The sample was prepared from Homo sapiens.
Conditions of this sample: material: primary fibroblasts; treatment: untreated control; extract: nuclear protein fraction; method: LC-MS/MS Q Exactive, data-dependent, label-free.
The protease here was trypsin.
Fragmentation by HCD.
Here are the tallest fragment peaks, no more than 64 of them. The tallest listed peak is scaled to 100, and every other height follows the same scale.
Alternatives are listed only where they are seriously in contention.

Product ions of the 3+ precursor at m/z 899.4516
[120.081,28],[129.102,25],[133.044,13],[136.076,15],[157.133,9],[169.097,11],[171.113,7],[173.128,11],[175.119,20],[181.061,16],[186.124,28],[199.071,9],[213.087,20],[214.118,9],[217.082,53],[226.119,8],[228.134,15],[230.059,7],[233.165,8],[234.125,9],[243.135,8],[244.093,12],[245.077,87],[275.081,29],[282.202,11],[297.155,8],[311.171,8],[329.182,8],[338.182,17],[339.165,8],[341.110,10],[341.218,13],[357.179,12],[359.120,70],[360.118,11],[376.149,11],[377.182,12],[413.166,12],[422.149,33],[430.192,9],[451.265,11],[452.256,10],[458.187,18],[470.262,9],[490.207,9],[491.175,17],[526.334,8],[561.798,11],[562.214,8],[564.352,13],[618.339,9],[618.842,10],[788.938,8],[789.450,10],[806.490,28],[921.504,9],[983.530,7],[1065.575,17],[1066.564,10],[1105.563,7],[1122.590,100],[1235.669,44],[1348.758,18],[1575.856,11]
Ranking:
* DENVC(+57.02)NFLEGGLLIGGSDNKLIYR (prob. 99%)
PTMs: carbamidomethylation on C5; Monoisotopic mass: 2695.3276 Da; Share of listed intensity explained: 71%; Bond coverage: 13 of 23; Protein: AP-3 complex subunit sigma-1 (AP3S1, Q92572); Species: Homo sapiens; Observed mass: 2695.333 Da
Interpreted peaks: 120.08 = imm. F, 133.04 = imm. C(cam), 136.08 = imm. Y, 171.11 = int GL, 175.12 = y1, 186.12 = int NV-CO, 214.12 = int NV, 217.08 = a2, 228.13 = int GGL, 243.14 = int LE, 244.09 = int EN, 245.08 = b2, 275.08 = int C(+57.02)N, 338.18 = y2, 341.11 = b3-H2O, 341.22 = int GGLL, 357.18 = int LEGG, 359.12 = b3, 422.15 = int C(+57.02)NF, 430.19 = a4, 451.27 = y3, 452.26 = y7-H2O++, 458.19 = b4, 561.80 = y10++, 564.35 = y4, 618.34 = y11++, 618.84 = y11++ iso1, 806.49 = y6, 921.50 = y7, 1065.58 = y9, 1105.56 = y10-NH3, 1122.59 = y10, 1235.67 = y11, 1348.76 = y12